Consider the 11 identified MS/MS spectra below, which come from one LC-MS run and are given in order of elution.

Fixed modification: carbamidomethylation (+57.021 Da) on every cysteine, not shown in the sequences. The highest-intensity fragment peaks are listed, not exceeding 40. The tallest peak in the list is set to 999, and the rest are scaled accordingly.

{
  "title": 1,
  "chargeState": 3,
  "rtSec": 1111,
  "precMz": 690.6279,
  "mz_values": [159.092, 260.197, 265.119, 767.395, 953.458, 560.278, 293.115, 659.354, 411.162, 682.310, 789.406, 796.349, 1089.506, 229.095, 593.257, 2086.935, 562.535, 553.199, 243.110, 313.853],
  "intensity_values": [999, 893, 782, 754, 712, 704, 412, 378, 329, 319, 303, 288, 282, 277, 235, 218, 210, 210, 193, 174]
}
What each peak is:
y(2) +IK	260.197
y(7)	789.406
y(10) +AND	1089.506
y(12)^2 +NC	682.310
y(14)^2 +NN	796.349
y(15)^3 +W	593.257
b(2) +YE	293.115
a(2)	265.119
internal-NN	229.095
imm W	159.092
Leading candidate: YEWNNNCANDGDNKDIK, 90%
Modified residues: only the fixed ones
Theoretical neutral mass: 2068.8545 Da
Bond coverage: 6 of 16
Order taken from the database: Y1-E2, N6-C7, A8-D10, G11-D15, I16-K17

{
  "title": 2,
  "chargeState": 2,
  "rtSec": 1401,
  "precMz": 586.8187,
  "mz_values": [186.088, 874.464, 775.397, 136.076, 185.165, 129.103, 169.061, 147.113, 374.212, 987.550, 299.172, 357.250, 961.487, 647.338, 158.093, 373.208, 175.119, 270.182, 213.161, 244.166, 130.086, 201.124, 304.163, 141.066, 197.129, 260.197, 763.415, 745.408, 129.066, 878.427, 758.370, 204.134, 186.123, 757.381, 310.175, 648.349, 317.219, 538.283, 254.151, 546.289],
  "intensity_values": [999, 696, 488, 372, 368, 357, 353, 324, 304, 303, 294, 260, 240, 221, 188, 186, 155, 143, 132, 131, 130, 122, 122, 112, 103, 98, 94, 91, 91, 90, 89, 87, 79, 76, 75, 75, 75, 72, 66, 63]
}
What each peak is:
y(1) +R	175.119
y(2) +E	304.163
y(4) +LE	546.289
y(5) +T	647.338
y(6) +Q	775.397
y(7) +V	874.464
y(8) +I	987.550
b(2) +GQ	186.088
b(3) +I	299.172
y(6)-H2O	757.381
y(6)-NH3	758.370
b(2)-NH3	169.061
a(2)	158.093
internal-IV-CO	185.165
internal-IV	213.161
Leading candidate: GQIVQTLEER, 99%
Modified residues: none
Theoretical neutral mass: 1171.6197 Da
Bond coverage: 7 of 9
Order taken from the database: G1-Q2, L7-E8

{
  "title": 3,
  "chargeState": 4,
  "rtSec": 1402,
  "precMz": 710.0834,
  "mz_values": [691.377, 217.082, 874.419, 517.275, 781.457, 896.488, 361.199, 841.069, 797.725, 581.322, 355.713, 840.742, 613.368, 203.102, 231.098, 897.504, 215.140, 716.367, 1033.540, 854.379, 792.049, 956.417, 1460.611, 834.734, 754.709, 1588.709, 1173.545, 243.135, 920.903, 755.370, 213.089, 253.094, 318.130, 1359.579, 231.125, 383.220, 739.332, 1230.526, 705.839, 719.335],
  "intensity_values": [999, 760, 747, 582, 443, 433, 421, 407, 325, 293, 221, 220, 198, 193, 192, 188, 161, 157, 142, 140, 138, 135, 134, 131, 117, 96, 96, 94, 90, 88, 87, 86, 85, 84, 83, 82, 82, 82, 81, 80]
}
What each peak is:
y(5)	613.368
y(6)^2 +P	355.713
y(7) +A	781.457
y(8) +D	896.488
y(9) +H	1033.540
y(9)^2	517.275
y(10)^2 +K	581.322
y(18)^3	716.367
y(19)^3 +D	754.709
y(20)^3 +E	797.725
y(21)^3 +E	840.742
y(22)^3 +T	874.419
b(2) +SE	217.082
b(3) +T	318.130
precursor-NH3^4	705.839
internal-ET-CO	203.102
internal-ET-H2O	213.089
internal-LE-CO	215.140
internal-ET	231.098
internal-LE	243.135
internal-HD	253.094
Leading candidate: SETEEDLDLERDEDKHDAPPVIER, 90%
Modified residues: none
Theoretical neutral mass: 2836.2999 Da
Bond coverage: 11 of 23
Order taken from the database: S1-E2, L7-D14, P20-R24

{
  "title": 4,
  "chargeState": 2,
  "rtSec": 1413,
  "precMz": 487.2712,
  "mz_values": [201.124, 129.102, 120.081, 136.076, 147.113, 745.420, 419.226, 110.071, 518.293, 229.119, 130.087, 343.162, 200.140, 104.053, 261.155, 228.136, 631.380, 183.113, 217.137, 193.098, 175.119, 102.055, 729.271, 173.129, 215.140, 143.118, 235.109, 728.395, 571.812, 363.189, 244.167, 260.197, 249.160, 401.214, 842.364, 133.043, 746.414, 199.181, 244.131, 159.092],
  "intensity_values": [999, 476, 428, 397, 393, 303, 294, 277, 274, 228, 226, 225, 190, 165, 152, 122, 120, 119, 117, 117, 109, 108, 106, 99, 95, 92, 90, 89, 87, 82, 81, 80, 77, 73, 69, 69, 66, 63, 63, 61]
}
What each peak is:
y(1) +K	147.113
y(2) +N	261.155
y(4) +GT	419.226
y(5) +V	518.293
y(6) +L	631.380
y(7) +N	745.420
b(2) +DL	229.119
b(3) +N	343.162
y(1)-H2O	129.102
y(1)-NH3	130.087
y(2)-NH3	244.131
y(4)-H2O	401.214
y(7)-NH3	728.395
a(2)	201.124
internal-LN-CO	200.140
internal-LN	228.136
Leading candidate: DLNLVGTNK, 99%
Modified residues: none
Theoretical neutral mass: 972.5240 Da
Bond coverage: 6 of 8
Order taken from the database: D1-L2, G6-T7

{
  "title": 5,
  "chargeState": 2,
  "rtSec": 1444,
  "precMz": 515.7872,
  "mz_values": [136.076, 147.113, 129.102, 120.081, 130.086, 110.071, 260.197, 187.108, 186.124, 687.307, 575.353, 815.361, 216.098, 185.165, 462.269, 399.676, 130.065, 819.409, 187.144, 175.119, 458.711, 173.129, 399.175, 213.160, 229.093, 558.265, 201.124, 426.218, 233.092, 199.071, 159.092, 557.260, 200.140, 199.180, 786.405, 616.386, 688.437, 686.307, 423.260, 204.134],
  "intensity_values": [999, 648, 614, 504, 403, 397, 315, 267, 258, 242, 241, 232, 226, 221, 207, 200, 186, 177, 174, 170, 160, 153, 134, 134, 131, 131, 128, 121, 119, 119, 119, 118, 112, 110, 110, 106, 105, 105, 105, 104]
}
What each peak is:
y(1) +R	175.119
y(4) +SIS	462.269
y(5) +I	575.353
y(6) +L	688.437
b(2) +NN	229.093
Leading candidate: NNNLISISR, 90%
Modified residues: none
Theoretical neutral mass: 1029.5567 Da
Bond coverage: 5 of 8
Order taken from the database: S6-S8

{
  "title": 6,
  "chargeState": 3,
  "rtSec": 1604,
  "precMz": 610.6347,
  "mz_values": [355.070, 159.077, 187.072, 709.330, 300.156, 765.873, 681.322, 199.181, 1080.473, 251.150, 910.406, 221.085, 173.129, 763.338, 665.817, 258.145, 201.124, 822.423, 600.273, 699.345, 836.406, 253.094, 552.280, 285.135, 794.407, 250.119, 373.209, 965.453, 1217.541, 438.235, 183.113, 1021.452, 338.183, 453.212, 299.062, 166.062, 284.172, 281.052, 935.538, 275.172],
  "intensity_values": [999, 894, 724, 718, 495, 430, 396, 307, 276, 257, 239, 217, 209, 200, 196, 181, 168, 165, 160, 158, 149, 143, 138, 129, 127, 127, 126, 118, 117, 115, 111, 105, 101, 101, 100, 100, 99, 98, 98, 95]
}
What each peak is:
y(2) +QK	275.172
y(3) +Y	438.235
y(4) +N	552.280
y(5) +F	699.345
y(6) +H	836.406
y(7) +E	965.453
y(8) +D	1080.473
y(9) +H	1217.541
y(10)^2 +L	665.817
y(11)^2 +S	709.330
y(12)^2 +I	765.873
y(13)^2 +L	822.423
b(2) +DA	187.072
b(3) +L	300.156
y(2)-NH3	258.145
y(9)-H2O^2	600.273
a(2)	159.077
internal-IS-CO	173.129
internal-IS-H2O	183.113
internal-IS	201.124
internal-HD	253.094
internal-HF	285.135
internal-SLH	338.183
internal-SLHD	453.212
Leading candidate: DALISLHDEHFNYQK, 99%
Modified residues: none
Theoretical neutral mass: 1828.8744 Da
Bond coverage: 12 of 14
Order taken from the database: D1-A2, Q14-K15
Probable second peptide in the scan: LHLSDDIQFYSNDHK/3 at m/z 611.29, with b(2) 251.150, y(2) 284.172, b(6) 681.322, y(6) 763.338, b(7) 794.407, y(7) 910.406

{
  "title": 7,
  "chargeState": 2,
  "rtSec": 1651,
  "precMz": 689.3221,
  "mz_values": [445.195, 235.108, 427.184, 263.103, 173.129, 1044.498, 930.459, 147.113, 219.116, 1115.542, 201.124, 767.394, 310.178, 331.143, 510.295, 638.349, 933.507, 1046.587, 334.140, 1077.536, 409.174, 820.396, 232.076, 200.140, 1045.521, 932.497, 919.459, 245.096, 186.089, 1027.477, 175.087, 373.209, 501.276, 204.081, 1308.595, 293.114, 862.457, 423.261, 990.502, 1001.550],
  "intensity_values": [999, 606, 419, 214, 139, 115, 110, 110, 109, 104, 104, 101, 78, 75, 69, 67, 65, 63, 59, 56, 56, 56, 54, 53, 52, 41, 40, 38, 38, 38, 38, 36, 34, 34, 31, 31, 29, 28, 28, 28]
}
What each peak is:
y(1) +K	147.113
y(2) +Y	310.178
y(3) +L	423.261
y(4) +S	510.295
y(5) +Q	638.349
y(6) +E	767.394
y(7) +Y	930.459
y(8) +N	1044.498
y(9) +A	1115.542
b(2) +DF	263.103
b(3) +A	334.140
y(8)-NH3	1027.477
b(2)-H2O	245.096
a(2)	235.108
Leading candidate: DFANYEQSLYK, 99%
Modified residues: none
Theoretical neutral mass: 1376.6248 Da
Bond coverage: 9 of 10
Order taken from the database: D1-F2

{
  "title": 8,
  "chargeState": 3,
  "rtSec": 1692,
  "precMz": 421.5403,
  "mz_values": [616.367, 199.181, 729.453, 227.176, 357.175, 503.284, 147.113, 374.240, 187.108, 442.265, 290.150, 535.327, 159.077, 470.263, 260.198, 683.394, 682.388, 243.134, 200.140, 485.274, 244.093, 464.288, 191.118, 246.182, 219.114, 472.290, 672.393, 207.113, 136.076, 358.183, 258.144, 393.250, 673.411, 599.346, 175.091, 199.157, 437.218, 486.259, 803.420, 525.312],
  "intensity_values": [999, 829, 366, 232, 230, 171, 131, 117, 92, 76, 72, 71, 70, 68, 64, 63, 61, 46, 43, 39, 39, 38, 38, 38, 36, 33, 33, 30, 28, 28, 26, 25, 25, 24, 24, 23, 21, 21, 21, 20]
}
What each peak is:
y(1) +K	147.113
y(4) +HIQ	525.312
y(5) +F	672.393
y(6) +M	803.420
y(2)-NH3	258.144
Leading candidate: MDVNMFHIQK, 90%
Modified residues: none
Theoretical neutral mass: 1261.5947 Da
Bond coverage: 4 of 9
Order taken from the database: M1-N4, H7-Q9

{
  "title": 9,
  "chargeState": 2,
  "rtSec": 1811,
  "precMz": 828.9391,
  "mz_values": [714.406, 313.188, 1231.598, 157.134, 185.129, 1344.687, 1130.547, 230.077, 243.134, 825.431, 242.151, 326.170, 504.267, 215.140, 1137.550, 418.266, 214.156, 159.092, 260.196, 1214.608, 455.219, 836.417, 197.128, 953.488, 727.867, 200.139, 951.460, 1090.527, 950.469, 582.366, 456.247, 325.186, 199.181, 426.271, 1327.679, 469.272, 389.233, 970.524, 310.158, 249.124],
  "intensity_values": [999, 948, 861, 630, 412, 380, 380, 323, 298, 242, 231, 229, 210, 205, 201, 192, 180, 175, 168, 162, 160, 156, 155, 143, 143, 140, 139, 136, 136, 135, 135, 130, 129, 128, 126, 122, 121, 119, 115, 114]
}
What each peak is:
y(2) +LK	260.196
y(3) +E	389.233
y(4) +D	504.267
y(6) +PL	714.406
y(8) +QQ	970.524
y(9) +C	1130.547
y(10) +T	1231.598
y(11) +I	1344.687
b(2) +AI	185.129
b(3) +Q	313.188
b(4) +I	426.271
y(7)-NH3	825.431
y(8)-NH3	953.488
y(11)-NH3	1327.679
y(12)-H2O^2	727.867
a(2)	157.134
internal-IT-H2O	197.128
internal-IQ-CO	214.156
internal-IT	215.140
internal-IQ	242.151
internal-EL	243.134
internal-PLD	326.170
Leading candidate: AIQITCQQPLDELK, 99%
Modified residues: only the fixed ones
Theoretical neutral mass: 1655.8553 Da
Bond coverage: 9 of 13
Order taken from the database: A1-I2, P9-L10, L13-K14

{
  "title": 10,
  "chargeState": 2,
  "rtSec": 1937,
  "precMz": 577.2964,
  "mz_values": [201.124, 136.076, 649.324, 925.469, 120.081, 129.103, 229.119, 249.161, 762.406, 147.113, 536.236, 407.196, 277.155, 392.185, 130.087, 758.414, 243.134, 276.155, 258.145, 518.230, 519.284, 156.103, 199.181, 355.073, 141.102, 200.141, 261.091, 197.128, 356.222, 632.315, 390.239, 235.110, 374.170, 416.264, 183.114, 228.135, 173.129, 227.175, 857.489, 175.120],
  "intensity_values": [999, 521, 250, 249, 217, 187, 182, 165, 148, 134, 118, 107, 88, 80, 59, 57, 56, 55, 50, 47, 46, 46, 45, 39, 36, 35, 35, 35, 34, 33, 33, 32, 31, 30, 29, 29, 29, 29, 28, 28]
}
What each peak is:
y(1) +K	147.113
y(2) +E	276.155
y(3) +M	407.196
y(4) +E	536.236
y(5) +I	649.324
y(6) +I	762.406
y(7) +Y	925.469
b(2) +DI	229.119
b(3) +Y	392.185
y(1)-H2O	129.103
y(1)-NH3	130.087
y(2)-H2O	258.145
y(4)-H2O	518.230
b(3)-H2O	374.170
a(2)	201.124
internal-II-CO	199.181
internal-II	227.175
internal-IE	243.134
internal-IY-CO	249.161
internal-EM	261.091
internal-IY	277.155
internal-IYI	390.239
internal-YIIE	519.284
imm Y	136.076
Leading candidate: DIYIIEMEK, 99%
Modified residues: none
Theoretical neutral mass: 1152.5737 Da
Bond coverage: 7 of 8
Order taken from the database: D1-I2

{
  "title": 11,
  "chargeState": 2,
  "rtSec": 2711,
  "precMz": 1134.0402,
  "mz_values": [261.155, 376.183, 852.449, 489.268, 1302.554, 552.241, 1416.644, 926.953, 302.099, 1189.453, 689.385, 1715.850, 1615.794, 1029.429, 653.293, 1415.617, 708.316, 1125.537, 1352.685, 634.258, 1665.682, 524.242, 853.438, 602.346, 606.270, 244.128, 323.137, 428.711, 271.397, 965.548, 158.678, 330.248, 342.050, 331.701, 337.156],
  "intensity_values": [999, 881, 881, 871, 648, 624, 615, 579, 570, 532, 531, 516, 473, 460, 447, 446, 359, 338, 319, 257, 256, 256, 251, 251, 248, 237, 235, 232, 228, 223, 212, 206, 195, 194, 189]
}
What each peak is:
y(2) +NK	261.155
y(3) +D	376.183
y(4) +L	489.268
y(5) +L	602.346
y(6) +S	689.385
y(7) +Y	852.449
y(8) +I	965.548
y(11) +NCL	1352.685
y(14) +TDF	1715.850
y(15)^2 +H	926.953
b(3) +DEG	302.099
b(5) +LH	552.241
b(6) +T	653.293
b(9) +DFN	1029.429
b(10) +C	1189.453
b(11) +L	1302.554
b(12) +I	1415.617
b(12)^2	708.316
y(2)-NH3	244.128
precursor-NH3^2	1125.537
Leading candidate: DEGLHTDFNCLIYSLLDNK, 99%
Modified residues: only the fixed ones
Theoretical neutral mass: 2266.0576 Da
Bond coverage: 14 of 18
Order taken from the database: D1-G3, D7-F8, N18-K19

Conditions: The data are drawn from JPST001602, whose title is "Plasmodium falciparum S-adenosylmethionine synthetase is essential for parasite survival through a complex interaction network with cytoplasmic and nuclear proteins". Recorded for this sample: organism: Plasmodium falciparum; strain: NF54; extract: streptavidin pull-down of biotinylated proteins; method: nanoLC-MS/MS Orbitrap Exploris 480 DDA positive mode. Digest: trypsin. How were the ions fragmented? By HCD.